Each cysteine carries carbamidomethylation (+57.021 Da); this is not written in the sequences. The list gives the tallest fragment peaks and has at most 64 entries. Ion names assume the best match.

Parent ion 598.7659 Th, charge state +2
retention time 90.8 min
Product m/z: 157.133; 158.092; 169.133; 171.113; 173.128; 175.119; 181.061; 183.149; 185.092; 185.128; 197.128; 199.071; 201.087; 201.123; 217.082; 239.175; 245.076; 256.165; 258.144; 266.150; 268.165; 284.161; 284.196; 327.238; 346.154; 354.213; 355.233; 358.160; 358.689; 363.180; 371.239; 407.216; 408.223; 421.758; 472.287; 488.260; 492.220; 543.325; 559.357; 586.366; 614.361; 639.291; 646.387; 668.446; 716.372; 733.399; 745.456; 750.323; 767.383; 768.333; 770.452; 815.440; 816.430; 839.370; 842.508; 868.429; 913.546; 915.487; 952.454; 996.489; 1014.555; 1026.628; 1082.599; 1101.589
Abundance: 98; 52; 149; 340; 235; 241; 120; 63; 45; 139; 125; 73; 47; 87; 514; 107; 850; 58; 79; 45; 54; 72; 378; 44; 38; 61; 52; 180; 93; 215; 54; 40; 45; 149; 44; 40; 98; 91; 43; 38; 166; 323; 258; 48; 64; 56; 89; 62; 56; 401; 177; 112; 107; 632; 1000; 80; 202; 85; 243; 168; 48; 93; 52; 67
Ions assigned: [(175.12, "y1"), (363.18, "y3"), (492.22, "y4"), (639.29, "y5"), (768.33, "y6"), (839.37, "y7"), (952.45, "y8"), (245.08, "b2"), (358.16, "b3"), (158.09, "y1-NH3"), (346.15, "y3-NH3"), (750.32, "y6-H2O"), (217.08, "a2")]
Candidates, best first: {"DELAEFEGMR": "99%"}
Modified residues: none
Elemental formula: C50H77N13O19S
Monoisotopic mass: 1195.5179 Da
Intensity explained: 39%
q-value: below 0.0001
Order not fixed by the main ion series: D1-E2, G8-M9
Probably co-isolated: VALAPVSAVLTR [z=2] - b2 171.11, b3 284.20, b4 355.23, y5 559.36, y6 646.39, y7 745.46, y8 842.51, y9 913.55, y10 1026.63

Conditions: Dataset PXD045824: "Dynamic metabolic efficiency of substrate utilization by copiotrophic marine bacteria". Species in the dataset: Alteromonas macleodii and Ruegeria pomeroyi DSS-3. The sample: strain: DSS-3; material: cells; medium: glucose + acetate. The protease used was trypsin. What were the spectra measured on? Orbitrap Fusion.